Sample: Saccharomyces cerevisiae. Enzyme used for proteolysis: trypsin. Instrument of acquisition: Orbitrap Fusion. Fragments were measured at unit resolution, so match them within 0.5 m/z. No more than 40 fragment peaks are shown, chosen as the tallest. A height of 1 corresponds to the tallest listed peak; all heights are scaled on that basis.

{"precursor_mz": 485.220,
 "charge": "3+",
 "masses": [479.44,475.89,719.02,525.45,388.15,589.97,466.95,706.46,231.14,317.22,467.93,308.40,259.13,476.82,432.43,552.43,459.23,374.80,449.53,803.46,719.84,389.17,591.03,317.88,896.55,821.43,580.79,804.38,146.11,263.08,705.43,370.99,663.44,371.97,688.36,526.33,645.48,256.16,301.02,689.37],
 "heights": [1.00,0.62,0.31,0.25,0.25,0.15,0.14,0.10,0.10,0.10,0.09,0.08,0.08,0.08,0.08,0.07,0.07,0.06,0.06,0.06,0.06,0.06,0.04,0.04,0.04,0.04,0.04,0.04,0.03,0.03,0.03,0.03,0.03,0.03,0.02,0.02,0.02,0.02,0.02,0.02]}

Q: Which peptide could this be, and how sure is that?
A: QFEVSDDEKNDK - 99%

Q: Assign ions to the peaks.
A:
ion	m/z
y5++	317.22
y6++ +D	374.80
y7++ +D	432.43
y9++ +VS	525.45
y10++ +E	589.97
y11++ +F	663.44
b6	706.46
b7 +D	821.43
b2-NH3	259.13
b3-NH3	388.15
b6-H2O	688.36
b8-H2O++ or y8-H2O++	466.95
y8++ or b8++	475.89
prec-H2O+++	479.44
b3-NH3 13C	389.17

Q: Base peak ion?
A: The annotation at m/z 479.44 is prec-H2O+++, which stands for the whole peptide after loss of water.

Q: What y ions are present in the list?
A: y5, y6, y7, y9, y10 and y11.

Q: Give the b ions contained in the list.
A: b6 and b7.